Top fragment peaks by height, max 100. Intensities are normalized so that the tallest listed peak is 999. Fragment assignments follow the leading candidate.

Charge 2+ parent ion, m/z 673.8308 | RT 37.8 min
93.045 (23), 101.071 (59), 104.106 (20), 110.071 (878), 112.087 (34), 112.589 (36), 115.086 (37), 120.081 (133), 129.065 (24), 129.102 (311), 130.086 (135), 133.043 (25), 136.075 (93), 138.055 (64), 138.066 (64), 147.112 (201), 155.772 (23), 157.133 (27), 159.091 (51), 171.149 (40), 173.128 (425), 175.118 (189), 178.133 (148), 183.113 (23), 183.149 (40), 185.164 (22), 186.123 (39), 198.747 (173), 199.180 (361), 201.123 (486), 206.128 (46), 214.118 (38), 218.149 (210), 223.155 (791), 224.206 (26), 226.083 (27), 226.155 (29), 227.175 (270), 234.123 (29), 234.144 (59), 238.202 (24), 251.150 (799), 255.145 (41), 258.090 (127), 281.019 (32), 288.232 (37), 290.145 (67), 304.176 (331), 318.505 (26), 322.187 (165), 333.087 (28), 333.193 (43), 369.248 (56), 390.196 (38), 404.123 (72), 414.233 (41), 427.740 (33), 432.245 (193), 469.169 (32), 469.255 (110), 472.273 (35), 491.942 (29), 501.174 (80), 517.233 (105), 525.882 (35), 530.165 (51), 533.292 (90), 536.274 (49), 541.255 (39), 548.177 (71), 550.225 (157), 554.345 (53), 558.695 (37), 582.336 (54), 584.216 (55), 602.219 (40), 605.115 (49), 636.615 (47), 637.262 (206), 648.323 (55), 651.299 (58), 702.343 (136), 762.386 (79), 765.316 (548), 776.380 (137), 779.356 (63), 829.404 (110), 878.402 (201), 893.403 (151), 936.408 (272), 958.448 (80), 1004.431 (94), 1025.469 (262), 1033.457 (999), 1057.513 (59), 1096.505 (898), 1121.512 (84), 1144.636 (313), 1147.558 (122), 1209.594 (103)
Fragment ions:
  147.112 y1 +K
  218.149 y2 +A
  390.196 y4 +GD
  550.225 y5 +C(+57.02)
  637.262 y6 +S
  765.316 y8 +GA
  878.402 y9 +I
  1025.469 y10 +F
  1096.505 y11 +A
  1209.594 y12 +L
  251.150 b2 +HL
  322.187 b3 +A
  469.255 b4 +F
  582.336 b5 +I
  129.102 y1-18
  130.086 y1-17
  201.123 y2-17
  304.176 b3-18
  223.155 a2
  554.345 a5
  101.071 internal GA-28
  129.065 internal GA
  333.087 internal C(+57.02)GD
  404.123 internal C(+57.02)GDA
  110.071 immonium H
  120.081 immonium F
  133.043 immonium C(cam)
Assignment: HLAFIGASC(+57.02)GDAK, probability 0.99
Monoisotopic mass: 1345.6449 Da | From protein: Dolichyl-diphosphooligosaccharide--protein glycosyltransferase subunit 1 (A0A3Q0KK07) | Position in protein: 57-69 | Species: Schistosoma mansoni | Neutral mass: 1345.647 Da

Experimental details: Sample from Schistosoma mansoni. The proteins underwent trypsin digestion. The data come from Q Exactive HF.